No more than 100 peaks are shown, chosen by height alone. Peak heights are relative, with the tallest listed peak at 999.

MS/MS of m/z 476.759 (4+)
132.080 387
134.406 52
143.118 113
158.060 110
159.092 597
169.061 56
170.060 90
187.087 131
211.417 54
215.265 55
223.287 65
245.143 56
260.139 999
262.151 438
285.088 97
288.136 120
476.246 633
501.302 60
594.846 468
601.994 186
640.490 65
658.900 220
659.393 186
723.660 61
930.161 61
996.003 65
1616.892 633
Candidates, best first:
  TWDGQKGRVESFLRPK (60%)
Interpreted peaks:
  159.092 imm(W)
  260.139 a(2)
  288.136 b(2)
  594.846 y(10)^2+
  658.900 y(11)^2+
  1616.892 y(14)

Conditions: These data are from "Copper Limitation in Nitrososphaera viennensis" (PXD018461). Source species: Nitrososphaera viennensis EN76. Sample conditions: strain: EN76; material: cells; treatment: copper limitation (TETA chelator); time: 13 days; extract: TRIzol protein extract. The digesting enzyme was trypsin. Instrument used: Q Exactive Plus. Charge deconvolution was applied to those fragments whose charge was readable.